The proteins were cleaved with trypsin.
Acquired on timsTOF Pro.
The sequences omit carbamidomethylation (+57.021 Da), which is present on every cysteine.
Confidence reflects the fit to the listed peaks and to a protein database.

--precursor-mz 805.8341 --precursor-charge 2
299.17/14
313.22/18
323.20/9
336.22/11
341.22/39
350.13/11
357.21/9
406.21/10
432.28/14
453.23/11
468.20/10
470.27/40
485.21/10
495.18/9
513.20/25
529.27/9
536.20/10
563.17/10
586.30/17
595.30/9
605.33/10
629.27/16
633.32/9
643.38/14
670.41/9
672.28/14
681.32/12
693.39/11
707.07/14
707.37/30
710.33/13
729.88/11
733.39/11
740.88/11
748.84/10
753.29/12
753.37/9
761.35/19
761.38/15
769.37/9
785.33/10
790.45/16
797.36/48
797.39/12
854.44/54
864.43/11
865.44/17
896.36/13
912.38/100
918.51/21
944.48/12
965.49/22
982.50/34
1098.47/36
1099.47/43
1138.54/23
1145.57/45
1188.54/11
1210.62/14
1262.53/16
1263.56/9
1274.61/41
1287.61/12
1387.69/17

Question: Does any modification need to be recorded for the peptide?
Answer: None.

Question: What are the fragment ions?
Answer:
  595.30 y(4)+
  710.33 y(5)+ +D
  797.36 y(6)+ +S
  912.38 y(7)+ +D
  1098.47 y(8)+ +W
  350.13 b(3)+ +EGY
  513.20 b(4)+ +Y
  495.18 b(4)-H2O+
  1099.47 y(8)+ M+1

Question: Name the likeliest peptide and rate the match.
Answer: EGYYWDSDFCIR, firm, 99%

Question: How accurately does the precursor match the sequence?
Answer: Theoretical m/z 805.8326; mass error +1.8 ppm.

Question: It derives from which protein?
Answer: Tumor necrosis factor receptor superfamily member 11B (TR11B, B5XE89, Salmo salar), residues 112 to 123.

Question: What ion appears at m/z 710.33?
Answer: The peak at m/z 710.33 is the ion y(5)+, which here means the last 5 residues (DFCIR), charge 1+.